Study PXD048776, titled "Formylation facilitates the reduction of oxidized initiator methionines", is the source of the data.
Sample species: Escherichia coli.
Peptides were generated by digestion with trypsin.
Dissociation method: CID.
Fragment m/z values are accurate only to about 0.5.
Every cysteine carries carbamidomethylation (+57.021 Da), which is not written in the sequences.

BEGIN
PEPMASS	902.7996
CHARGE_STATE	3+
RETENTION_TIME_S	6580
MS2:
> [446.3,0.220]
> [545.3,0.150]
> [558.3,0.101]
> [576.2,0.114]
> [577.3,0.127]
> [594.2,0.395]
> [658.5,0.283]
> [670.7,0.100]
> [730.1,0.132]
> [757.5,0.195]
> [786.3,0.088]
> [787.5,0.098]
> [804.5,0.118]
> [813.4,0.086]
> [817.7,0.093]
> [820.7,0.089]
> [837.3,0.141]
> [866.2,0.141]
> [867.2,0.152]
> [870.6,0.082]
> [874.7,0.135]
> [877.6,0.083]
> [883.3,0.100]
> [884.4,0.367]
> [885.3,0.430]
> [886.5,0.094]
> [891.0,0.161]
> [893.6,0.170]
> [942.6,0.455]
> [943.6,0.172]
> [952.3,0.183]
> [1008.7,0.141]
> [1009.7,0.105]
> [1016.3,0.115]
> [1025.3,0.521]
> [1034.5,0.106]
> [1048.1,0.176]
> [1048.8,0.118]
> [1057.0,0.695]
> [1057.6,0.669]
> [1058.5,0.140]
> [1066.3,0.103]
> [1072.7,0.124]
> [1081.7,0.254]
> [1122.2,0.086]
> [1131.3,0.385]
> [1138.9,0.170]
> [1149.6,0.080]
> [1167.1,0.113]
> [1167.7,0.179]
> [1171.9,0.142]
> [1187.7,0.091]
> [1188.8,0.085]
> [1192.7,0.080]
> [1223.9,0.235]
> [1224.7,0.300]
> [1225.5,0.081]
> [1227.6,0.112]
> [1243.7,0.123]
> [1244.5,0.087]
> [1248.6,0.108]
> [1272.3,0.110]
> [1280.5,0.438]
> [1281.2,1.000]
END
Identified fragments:
446.3  y4
545.3  y5
576.2  b6-H2O
594.2  b6
658.5  y6
730.1  y15^2+
757.5  y7
786.3  y16^2+ or b8-H2O
804.5  b8
837.3  y17^2+
885.3  y8
886.5  y8 13C
942.6  y9
943.6  y9 13C
952.3  y19^2+
1008.7  y20^2+
1025.3  b21^2+
1034.5  b10
1057.0  y21^2+
1081.7  b22^2+
1122.2  b23-H2O^2+
1131.3  b23^2+
1138.9  y22^2+
1167.1  y23^2+
1227.6  y12
1248.6  b12
1280.5  b26^2+
Peptide candidates:
  STNAGYPITETLSGSGDLGQVLVDAIK (prob. 0.99)
Modifications: none
Molecular formula: C117H192N30O43
Theoretical neutral mass: 2705.3760 Da
Precursor mass error: +0.4 ppm
Cleavages seen: 15 of 26
Measured neutral mass: 2705.377 Da